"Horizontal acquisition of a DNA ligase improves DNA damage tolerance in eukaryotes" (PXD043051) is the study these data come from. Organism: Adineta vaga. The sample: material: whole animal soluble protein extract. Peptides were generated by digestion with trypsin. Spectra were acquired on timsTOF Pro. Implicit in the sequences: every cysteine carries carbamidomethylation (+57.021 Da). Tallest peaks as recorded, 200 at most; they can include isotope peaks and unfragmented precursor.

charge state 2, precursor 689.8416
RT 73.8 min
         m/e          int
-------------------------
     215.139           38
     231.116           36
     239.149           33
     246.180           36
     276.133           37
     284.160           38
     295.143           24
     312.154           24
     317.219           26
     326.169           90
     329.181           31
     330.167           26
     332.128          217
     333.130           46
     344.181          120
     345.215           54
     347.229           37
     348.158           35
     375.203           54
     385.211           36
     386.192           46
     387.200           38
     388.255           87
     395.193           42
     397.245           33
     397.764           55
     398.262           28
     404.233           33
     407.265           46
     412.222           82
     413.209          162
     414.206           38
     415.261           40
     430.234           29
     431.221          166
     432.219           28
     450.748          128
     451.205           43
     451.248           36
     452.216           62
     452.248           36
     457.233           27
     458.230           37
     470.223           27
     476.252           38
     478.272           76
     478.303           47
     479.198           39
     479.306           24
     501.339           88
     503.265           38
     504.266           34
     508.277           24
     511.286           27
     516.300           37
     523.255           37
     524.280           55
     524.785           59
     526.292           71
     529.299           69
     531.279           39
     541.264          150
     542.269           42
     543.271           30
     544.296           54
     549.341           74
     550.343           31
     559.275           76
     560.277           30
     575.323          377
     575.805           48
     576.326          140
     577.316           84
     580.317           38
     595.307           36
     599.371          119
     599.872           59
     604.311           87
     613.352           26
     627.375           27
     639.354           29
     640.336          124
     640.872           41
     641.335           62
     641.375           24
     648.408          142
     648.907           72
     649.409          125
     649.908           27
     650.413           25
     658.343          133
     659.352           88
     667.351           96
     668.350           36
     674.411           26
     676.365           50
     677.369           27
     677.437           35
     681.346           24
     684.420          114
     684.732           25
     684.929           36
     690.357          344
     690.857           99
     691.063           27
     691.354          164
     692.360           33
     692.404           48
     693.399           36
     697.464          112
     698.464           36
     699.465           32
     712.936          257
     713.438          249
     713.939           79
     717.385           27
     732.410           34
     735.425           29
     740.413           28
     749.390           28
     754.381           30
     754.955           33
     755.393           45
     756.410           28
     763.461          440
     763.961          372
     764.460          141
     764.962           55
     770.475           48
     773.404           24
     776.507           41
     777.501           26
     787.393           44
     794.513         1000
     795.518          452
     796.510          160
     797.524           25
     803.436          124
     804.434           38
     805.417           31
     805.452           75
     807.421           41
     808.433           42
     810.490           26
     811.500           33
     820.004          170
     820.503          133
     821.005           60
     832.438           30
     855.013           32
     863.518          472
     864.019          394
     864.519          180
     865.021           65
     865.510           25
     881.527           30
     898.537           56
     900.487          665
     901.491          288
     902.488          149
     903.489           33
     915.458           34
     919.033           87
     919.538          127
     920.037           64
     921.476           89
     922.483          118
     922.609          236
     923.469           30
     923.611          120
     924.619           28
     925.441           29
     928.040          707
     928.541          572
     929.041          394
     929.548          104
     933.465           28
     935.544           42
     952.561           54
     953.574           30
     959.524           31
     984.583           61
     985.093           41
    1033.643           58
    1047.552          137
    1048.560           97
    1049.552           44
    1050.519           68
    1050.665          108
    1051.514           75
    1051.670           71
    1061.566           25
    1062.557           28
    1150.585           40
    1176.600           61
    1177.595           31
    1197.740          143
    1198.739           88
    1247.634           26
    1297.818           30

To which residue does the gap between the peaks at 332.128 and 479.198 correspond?
The gap equals 147.070 and corresponds to phenylalanine (F), which has a residue mass of 147.068.

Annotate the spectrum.
mz,ion
900.487,y8
575.323,y5
901.491,y8 13C
332.128,b3
902.488,y8 13C2
576.326,y5 13C
1047.552,y9
450.748,y8 2+
803.436,y7
1048.560,y9 13C
478.272,y4
1176.600,y10
524.785,y9 2+ 13C
524.280,y9 2+
333.130,b3 13C
451.205,a4
479.198,b4
804.434,y7 13C
347.229,y3
451.248,y8 2+ 13C
903.489,y8 13C3
1177.595,y10 13C
1247.634,y11

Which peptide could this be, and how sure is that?
MAEFPLDPMLSK - 99%
Looks chimeric with: TLESLTGAVFQKPPVIAAVK, charge 3, m/z 690.40; its peaks: b2 215.139, y2 246.180, y3 317.219, b3 344.181, y4 388.255, y5 501.339, b5 544.296, y7 697.464, b8 773.404, y8 794.513, y9 922.609, y10 1050.665, y11 1197.740